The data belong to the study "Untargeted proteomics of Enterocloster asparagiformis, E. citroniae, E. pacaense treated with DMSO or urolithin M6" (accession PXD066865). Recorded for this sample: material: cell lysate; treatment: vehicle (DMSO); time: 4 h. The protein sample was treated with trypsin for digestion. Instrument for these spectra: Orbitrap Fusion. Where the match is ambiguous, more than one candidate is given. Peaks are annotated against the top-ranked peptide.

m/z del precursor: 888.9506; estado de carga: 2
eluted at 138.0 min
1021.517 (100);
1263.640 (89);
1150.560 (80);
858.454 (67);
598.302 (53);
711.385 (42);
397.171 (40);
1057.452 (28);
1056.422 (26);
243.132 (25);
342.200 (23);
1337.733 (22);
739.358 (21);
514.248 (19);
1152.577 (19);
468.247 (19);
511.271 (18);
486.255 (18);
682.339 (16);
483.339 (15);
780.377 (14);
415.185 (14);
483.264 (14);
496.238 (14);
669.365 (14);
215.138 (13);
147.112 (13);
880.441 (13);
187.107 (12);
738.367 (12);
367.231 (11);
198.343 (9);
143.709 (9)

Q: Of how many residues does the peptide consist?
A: It contains 16 residues.

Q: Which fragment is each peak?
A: 511.271: y5+ | 598.302: y6+ | 711.385: y7+ | 858.454: y8+ | 1021.517: y9+ | 1150.560: y10+ | 1263.640: y11+ | 415.185: b4+ | 514.248: b5+ | 397.171: b4-H2O+ | 496.238: b5-H2O+ | 738.367: b7-H2O+ | 486.255: a5+ | 215.138: internal LE-CO | 243.132: internal LE | 342.200: internal VLE

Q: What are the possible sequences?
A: EGLDVLEYFISAHGAR
How sure: 99%
Could also be: none close

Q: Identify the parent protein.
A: DNA-directed RNA polymerase subunit beta' (rpoC, A0AA41K4W1, Enterocloster citroniae), residues 754 to 769; the same sequence is also encoded elsewhere (other genes: 2).